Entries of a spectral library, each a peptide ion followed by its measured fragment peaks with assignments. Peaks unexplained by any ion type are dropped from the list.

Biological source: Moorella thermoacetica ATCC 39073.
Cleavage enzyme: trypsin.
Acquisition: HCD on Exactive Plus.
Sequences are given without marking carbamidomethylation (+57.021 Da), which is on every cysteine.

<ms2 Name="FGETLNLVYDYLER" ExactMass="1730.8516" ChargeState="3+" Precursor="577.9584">
<masses>120.08 136.07 175.12 215.14 279.10 327.20 417.24 435.18 580.30 645.28 695.33 758.37 775.39 858.39 957.46</masses>
<heights>37 52 30 7 7 5 5 6 55 13 28 13 14 100 14</heights>
<label>"imm F" "imm Y" "y1" "internal-TL" "internal-YD" "internal-NLV" "y3" "b4" "y4" "b6-NH3" "y5" "b7-NH3" "b7" "y6" "y7"</label>
</ms2>
Probability correct: 0.99

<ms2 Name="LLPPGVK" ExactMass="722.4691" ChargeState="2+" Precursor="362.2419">
<masses>70.07 72.08 84.08 86.10 129.10 130.09 147.11 199.18 227.18 249.16 254.15 303.20 351.20 400.26 497.31</masses>
<heights>14 22 16 100 15 4 9 31 5 13 2 2 4 10 24</heights>
<label>"imm P" "imm V" "imm K-NH3" "imm L/I" "y1-H2O" "y1-NH3" "y1" "a2" "b2" "y5^2+" "internal-PGV" "y3" "internal-PPGV" "y4" "y5"</label>
</ms2>
Probability correct: 0.95